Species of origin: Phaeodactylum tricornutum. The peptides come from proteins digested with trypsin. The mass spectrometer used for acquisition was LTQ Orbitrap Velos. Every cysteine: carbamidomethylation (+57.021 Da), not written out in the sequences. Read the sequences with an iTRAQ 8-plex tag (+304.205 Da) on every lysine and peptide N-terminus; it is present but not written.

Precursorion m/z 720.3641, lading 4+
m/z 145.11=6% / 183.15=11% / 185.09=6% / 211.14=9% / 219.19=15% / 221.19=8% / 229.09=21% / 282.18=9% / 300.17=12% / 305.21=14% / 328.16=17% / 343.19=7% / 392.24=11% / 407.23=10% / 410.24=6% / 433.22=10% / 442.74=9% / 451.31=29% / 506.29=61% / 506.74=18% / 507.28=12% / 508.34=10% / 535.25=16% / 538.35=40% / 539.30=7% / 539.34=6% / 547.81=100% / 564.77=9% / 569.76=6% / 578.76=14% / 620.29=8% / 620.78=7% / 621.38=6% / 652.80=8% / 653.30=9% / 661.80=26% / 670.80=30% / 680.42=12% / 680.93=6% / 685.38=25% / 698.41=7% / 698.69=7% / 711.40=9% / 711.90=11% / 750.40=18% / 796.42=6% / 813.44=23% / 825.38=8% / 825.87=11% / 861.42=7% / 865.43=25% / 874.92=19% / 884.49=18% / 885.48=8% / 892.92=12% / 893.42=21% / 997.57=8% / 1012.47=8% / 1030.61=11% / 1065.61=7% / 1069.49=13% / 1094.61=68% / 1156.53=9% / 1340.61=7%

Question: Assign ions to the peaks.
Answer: 451.31 y1, 538.35 y2, 685.38 y3, 343.19 y3^2, 813.44 y4, 407.23 y4^2, 884.49 y5, 442.74 y5^2, 997.57 y6, 1094.61 y7, 547.81 y7^2, 711.40 y11^2, 392.24 b1, 506.29 b2, 750.40 b4, 865.43 b5, 1012.47 b6, 1069.49 b7, 1156.53 b8, 621.38 y3-CH4SO, 796.42 y4-NH3, 1030.61 y7-CH4SO, 539.30 y7-NH3^2, 1340.61 b10-H2O, 183.15 internal-PL-CO, 211.14 internal-PL, 229.09 internal-GGN, 282.18 internal-PLA, 328.16 internal-VGGN, 305.21 tag ion, 711.90 y11^2 isotope

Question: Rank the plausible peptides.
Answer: SNPFDM[+15.9949]GSTTVGGNVPLAQM[+15.9949]SK
Reliability: confident

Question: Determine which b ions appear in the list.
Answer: b1, b2, b4, b5, b6, b7 and b8.